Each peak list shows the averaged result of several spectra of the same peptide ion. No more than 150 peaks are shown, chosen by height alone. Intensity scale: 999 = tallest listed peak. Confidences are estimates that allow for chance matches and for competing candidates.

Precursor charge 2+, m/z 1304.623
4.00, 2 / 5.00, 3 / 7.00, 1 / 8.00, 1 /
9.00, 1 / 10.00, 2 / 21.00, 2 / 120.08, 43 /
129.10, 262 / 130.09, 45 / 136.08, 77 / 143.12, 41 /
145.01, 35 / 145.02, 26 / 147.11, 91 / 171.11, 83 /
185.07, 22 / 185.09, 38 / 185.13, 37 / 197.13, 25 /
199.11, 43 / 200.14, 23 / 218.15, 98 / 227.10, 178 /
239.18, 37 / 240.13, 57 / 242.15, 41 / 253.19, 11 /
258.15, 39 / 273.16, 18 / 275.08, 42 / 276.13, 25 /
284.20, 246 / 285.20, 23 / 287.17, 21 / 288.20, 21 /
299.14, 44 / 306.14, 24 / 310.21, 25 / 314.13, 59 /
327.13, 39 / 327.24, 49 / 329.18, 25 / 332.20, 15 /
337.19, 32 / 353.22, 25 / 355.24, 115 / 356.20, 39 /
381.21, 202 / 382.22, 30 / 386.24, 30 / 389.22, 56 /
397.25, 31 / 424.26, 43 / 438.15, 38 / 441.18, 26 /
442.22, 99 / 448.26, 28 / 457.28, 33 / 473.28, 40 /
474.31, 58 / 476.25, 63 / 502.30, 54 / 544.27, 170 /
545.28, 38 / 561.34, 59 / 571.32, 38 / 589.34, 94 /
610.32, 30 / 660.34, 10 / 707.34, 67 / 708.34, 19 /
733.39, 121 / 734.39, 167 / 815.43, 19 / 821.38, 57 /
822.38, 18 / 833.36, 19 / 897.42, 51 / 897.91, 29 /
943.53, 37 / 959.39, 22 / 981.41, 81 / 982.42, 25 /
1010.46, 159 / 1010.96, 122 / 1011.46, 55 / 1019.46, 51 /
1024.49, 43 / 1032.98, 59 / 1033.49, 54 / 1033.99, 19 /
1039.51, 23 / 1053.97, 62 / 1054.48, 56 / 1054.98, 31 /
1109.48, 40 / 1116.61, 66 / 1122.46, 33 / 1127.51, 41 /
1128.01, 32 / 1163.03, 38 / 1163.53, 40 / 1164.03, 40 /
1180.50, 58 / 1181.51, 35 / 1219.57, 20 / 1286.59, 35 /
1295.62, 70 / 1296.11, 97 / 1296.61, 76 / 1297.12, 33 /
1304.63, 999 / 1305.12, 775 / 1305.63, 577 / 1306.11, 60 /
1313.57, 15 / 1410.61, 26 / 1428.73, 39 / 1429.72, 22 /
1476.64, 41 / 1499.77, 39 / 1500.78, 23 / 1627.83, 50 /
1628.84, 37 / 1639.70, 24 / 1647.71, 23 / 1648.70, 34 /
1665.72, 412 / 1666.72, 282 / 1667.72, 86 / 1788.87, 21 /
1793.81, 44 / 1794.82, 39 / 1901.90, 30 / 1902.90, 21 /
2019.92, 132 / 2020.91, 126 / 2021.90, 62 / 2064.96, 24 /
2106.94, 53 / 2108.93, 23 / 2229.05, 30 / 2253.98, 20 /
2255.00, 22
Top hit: GLLAFSPEKPGTTEAQC[Carbamidomethyl]NYYYAK
Confidence in the match: 99%
Mods: carbamidomethylation on C17
Elemental formula: C118H174N28O37S
Protein match: Soluble lytic murein transglycosylase (slt, P0AGC3)
Residues: 117-139
Protein's organism: Escherichia coli
Fragment matches: 120.08 Imm-F, 129.10 y1-H2O, 130.09 y1-NH3, 136.08 Imm-Y, 143.12 a2, 147.11 y1, 171.11 b2, 185.09 internal SP, 185.13 internal LA, 199.11 internal PE-CO, 200.14 y2-H2O, 218.15 y2, 227.10 internal PE, 240.13 internal EK-H2O, 258.15 internal EK, 275.08 internal C[Carbamidomethyl]N, 284.20 b3, 285.20 b3 M+1, 299.14 internal YY-CO, 306.14 internal AFS, 314.13 internal SPE, 327.13 internal YY, 327.24 a4, 332.20 internal LAF, 355.24 b4, 381.21 y3, 382.22 y3 M+1, 438.15 internal C[Carbamidomethyl]NY, 441.18 internal NYY, 474.31 a5, 502.30 b5, 544.27 y4, 545.28 y4 M+1, 561.34 a6, 571.32 b6-H2O, 589.34 b6, 610.32 internal PEKPGT, 707.34 y5, 708.34 y5 M+1, 815.43 b8, 821.38 y6, 822.38 y6 M+1, 833.36 y14²⁺, 897.42 y15²⁺, 897.91 y15²⁺ M+1, 943.53 b9, 981.41 y7, 982.42 y7 M+1, 1010.46 y17²⁺, 1010.96 y17²⁺ M+1, 1011.46 y17²⁺ M+2, 1032.98 b19²⁺, 1033.49 b19²⁺ M+1, 1033.99 b19²⁺ M+2, 1053.97 y18²⁺, 1054.48 y18²⁺ M+1, 1054.98 y18²⁺ M+2, 1109.48 y8, 1127.51 y19²⁺, 1128.01 y19²⁺ M+1, 1163.03 y20²⁺, 1163.53 y20²⁺ M+1, 1164.03 y20²⁺ M+2, 1180.50 y9, 1181.51 y9 M+1, 1219.57 y21²⁺, 1295.62 parent-H2O²⁺, 1296.11 parent-H2O²⁺ M+1, 1296.61 parent-H2O²⁺ M+2, 1297.12 parent-H2O²⁺ M+3, 1304.63 parent²⁺, 1305.12 parent²⁺ M+1, 1305.63 parent²⁺ M+2, 1306.11 parent²⁺ M+3, 1410.61 y11, 1428.73 b14, 1429.72 b14 M+1, 1499.77 b15, 1500.78 b15 M+1, 1627.83 b16, 1628.84 b16 M+1, 1647.71 y14-H2O, 1648.70 y14-NH3, 1665.72 y14, 1666.72 y14 M+1, 1667.72 y14 M+2, 1793.81 y15, 1794.82 y15 M+1, 1901.90 b18, 1902.90 b18 M+1, 2019.92 y17, 2020.91 y17 M+1, 2021.90 y17 M+2, 2064.96 b19, 2106.94 y18

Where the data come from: The sample was taken from Escherichia coli. Precursor fragmentation: HCD.